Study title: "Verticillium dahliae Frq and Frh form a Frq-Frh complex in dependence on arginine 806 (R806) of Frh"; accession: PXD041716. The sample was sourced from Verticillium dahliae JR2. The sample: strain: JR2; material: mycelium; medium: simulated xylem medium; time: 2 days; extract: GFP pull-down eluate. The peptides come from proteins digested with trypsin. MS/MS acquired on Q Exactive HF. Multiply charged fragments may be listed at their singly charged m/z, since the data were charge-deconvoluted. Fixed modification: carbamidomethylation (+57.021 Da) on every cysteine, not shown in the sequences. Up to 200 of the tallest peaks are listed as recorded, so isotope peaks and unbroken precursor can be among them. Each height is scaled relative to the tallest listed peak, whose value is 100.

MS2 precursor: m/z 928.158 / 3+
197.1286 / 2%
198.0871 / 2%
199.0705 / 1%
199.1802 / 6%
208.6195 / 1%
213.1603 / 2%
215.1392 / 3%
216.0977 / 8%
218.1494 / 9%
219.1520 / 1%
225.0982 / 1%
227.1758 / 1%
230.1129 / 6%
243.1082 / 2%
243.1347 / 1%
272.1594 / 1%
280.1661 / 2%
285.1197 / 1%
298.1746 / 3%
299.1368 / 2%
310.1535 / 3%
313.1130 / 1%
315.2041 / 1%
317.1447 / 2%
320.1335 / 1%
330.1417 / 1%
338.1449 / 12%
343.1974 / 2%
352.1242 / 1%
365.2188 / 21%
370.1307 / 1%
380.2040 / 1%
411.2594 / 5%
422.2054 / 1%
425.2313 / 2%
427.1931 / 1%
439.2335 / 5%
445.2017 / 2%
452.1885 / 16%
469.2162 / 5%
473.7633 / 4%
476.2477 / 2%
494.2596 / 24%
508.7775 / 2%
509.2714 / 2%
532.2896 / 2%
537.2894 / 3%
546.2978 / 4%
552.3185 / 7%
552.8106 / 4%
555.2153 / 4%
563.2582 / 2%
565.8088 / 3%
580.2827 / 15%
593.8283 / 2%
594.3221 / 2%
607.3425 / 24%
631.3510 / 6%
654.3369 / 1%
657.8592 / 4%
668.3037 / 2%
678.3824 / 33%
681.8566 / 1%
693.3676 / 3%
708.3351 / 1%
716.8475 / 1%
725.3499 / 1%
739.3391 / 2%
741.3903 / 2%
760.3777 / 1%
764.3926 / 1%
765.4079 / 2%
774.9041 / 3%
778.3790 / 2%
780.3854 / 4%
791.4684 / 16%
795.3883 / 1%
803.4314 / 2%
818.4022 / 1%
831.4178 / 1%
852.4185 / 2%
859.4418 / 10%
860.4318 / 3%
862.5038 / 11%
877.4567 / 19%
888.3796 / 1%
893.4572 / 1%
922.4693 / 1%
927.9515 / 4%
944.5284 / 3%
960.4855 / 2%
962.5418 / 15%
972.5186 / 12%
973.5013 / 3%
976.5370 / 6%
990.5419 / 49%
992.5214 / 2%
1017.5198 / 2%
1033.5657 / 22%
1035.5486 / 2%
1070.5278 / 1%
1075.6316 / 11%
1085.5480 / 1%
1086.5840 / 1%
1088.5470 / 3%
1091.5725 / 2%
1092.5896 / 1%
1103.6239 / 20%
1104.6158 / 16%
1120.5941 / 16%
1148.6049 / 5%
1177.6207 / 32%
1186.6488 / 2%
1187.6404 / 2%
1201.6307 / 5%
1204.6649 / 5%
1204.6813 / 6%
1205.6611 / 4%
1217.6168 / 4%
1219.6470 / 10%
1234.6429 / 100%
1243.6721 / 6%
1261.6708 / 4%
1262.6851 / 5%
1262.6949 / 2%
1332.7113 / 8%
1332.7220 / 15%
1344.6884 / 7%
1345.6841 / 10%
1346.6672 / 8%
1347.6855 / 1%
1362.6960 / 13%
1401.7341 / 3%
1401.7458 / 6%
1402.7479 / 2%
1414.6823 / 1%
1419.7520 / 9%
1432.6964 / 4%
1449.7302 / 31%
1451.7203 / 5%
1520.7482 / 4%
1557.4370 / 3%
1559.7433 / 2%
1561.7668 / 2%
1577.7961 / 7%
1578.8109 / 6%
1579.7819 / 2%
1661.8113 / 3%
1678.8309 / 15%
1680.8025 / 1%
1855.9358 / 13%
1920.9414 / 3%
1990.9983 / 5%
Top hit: ASHNK(carb)PTVLITGASQGGSGNALALEFAK 0.40; or (carb)-ASHNKPTVLITGASQGGSGNALALEFAK 0.30
Explained peaks (best match): 197.13 int. IT-H2O, 198.09 int. SQ-H2O, 199.18 int. LI-CO, 213.16 int. VL, 215.14 int. IT, 216.10 int. SQ, 218.15 y2, 219.15 y2 13C, 225.10 int. SH, 227.18 int. LI, 230.11 int. TGA, 243.11 int. QGG, 243.13 int. LE, 272.16 int. ITG, 280.17 int. PTV-H2O, 298.17 int. PTV, 317.14 int. TGAS, 330.14 int. SQGG, 343.20 int. ITGA, 365.22 y3, 411.26 int. PTVL, 476.25 y4-H2O, 494.26 y4, 508.78 y10-NH3^2, 552.81 b10^2, 563.26 b5-H2O, 594.32 b11-H2O^2, 607.34 y5, 678.38 y6, 681.86 y14^2, 716.85 y15-NH3^2, 774.90 b15^2, 780.39 y17-H2O^2, 791.47 y7, 803.43 b16^2, 831.42 y18-NH3^2, 860.43 b8-H2O, 862.50 y8, 922.47 prec-NH3^3, 976.54 y9, 1033.57 y10, 1088.55 b23^2, 1092.59 y23-H2O^2, 1120.59 y11, 1177.62 y12, 1187.64 b11-H2O, 1217.62 y13-NH3, 1234.64 y13, 1262.69 b12, 1344.69 y14-H2O, 1345.68 y14-NH3, 1362.70 y14, 1432.70 y15-NH3, 1449.73 y15, 1520.75 y16, 1577.80 y17, 1578.81 y17 13C, 1661.81 y18-NH3, 1678.83 y18, 1920.94 b20